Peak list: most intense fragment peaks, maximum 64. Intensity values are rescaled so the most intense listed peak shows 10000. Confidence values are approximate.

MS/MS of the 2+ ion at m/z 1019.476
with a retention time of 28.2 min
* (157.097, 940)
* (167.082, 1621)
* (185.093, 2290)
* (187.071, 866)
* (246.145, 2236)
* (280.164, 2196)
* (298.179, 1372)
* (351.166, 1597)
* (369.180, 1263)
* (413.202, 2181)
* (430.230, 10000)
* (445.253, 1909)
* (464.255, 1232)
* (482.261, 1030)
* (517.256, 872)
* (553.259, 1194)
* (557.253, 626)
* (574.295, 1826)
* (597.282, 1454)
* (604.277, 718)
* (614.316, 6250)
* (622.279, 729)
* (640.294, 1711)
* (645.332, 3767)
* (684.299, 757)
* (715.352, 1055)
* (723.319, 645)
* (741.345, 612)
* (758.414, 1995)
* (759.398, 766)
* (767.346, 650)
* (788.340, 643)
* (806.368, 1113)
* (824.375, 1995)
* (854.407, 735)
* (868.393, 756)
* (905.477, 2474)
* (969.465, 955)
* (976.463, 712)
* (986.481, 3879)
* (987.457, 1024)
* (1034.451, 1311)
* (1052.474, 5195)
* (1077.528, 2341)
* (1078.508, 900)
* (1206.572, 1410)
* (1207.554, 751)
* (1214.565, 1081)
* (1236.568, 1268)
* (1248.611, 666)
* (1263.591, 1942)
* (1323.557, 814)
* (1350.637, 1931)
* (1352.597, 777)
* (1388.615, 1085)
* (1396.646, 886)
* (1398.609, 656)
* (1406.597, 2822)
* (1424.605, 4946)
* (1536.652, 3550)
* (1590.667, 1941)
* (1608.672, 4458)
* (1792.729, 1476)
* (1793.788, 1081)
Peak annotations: 430.230: y4, 614.316: y6, 1052.474: b10, 986.481: y10, 185.093: internal PS, 246.145: y2, 280.164: internal PSL-18, 413.202: y4-17, 824.375: b8, 640.294: b6, 167.082: internal PS-18, 351.166: b3-18, 597.282: y6-17, 298.179: internal PSL, 1034.451: b10-18, 1236.568: b12, 369.180: b3, 553.259: b5, 806.368: b8-18, 1214.565: y12, 715.352: y7, 482.261: internal PSPSL, 969.465: y10-17, 157.097: internal PS-28, 517.256: y5, 622.279: b6-18
Sequence: [Gln->pyro-Glu]-QEKPSSPSPMPSSTPSPSLN (prob. 99%)
Formula: C86H136N22O33S | Monoisotopic mass: 2036.9361 Da | Intensity explained: 50% | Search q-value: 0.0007 | Protein match: Caveolae-associated protein 2 (CAVIN2, O95810) | Location: 20-39 | Species: Homo sapiens | Observed mass: 2036.937 Da | Order not shown by the fragments: Q1-K3, P4-S5, P7-S8, P9-M10, P11-S12, P17-S18, L19-N20

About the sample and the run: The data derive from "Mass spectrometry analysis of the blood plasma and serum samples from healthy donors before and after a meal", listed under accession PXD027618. Derived from Homo sapiens. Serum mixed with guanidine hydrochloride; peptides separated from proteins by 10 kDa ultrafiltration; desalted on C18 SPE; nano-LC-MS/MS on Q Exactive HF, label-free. The sample: material: blood serum; clinical group: healthy; extract: endogenous peptides (below 10 kDa ultrafiltrate, C18 desalted). Sample preparation did not include digestion with a protease. Spectra were acquired on Q Exactive HF.